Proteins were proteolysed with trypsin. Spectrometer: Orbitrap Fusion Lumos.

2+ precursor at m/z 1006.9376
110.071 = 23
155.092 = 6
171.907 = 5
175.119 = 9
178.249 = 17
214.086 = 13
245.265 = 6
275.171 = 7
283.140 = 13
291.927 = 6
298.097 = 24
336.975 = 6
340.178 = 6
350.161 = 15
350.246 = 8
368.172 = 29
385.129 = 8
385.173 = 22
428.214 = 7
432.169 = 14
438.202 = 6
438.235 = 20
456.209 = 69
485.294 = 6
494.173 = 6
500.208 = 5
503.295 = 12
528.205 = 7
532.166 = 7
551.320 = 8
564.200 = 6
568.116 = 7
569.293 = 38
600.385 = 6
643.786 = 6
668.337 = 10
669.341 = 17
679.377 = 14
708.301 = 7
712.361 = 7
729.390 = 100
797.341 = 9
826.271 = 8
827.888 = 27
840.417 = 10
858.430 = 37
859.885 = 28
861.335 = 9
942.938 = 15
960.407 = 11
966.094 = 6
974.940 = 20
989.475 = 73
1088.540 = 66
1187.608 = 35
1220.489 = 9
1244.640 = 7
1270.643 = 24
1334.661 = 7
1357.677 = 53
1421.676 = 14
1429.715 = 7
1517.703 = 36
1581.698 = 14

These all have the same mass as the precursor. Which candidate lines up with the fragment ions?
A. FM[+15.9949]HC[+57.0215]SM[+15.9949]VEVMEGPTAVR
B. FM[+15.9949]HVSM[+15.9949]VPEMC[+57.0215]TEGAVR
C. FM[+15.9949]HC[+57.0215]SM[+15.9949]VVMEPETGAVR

The answer is FM[+15.9949]HC[+57.0215]SM[+15.9949]VVMEPETGAVR, option C. How many b and y ions match? 10 for A, 4 for B and 12 for C.

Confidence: confident, 99%
Explained peaks:
110.071  H immonium
175.119  y_1
298.097  internal HC[+57.0215]
368.172  b_3-64
385.129  internal HC[+57.0215]S
385.173  internal PETG
432.169  b_3
456.209  internal PETGA
494.173  internal C[+57.0215]SM[+15.9949]V
503.295  y_5
528.205  b_4-64
532.166  internal M[+15.9949]HC[+57.0215]S
712.361  y_7-17
729.390  y_7
826.271  b_6
827.888  y_15-64(2+)
840.417  y_8-18
858.430  y_8
859.885  y_15(2+)
861.335  b_15-18(2+)
960.407  b_8-64
974.940  prec-64(2+)
989.475  y_9
1088.540  y_10
1187.608  y_11
1220.489  b_10-64
1270.643  y_12-64
1357.677  y_13-64
1421.676  y_13
1517.703  y_14-64
1581.698  y_14